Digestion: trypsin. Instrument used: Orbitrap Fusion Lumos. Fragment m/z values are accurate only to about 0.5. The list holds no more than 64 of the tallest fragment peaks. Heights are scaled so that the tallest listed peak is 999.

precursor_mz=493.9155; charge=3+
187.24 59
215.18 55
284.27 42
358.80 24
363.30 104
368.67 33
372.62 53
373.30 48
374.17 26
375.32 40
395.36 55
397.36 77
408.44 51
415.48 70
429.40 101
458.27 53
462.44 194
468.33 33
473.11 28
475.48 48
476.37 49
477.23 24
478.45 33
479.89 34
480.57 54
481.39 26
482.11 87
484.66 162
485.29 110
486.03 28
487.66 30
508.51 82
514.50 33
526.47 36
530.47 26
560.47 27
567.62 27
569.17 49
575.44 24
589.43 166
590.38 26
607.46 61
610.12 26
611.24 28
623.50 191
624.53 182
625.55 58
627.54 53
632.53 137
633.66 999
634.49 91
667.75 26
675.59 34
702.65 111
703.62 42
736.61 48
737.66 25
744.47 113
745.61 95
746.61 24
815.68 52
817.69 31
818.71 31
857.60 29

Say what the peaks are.
y5 623.50
y6 +I 736.61
y10++ 633.66
b2 +DV 215.18
b6 744.47
b7 +I 857.60
b7++ 429.40
a2 187.24
y6 13C 737.66

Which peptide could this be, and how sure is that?
- DVERDEIEFISK - 0.95

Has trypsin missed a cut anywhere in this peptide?
1 missed: after R4.

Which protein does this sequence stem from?
T-complex protein 1 subunit delta (SELMODRAFT_80665, D8QXT8), residues 314 to 325; it is shared, with other genes numbering 1.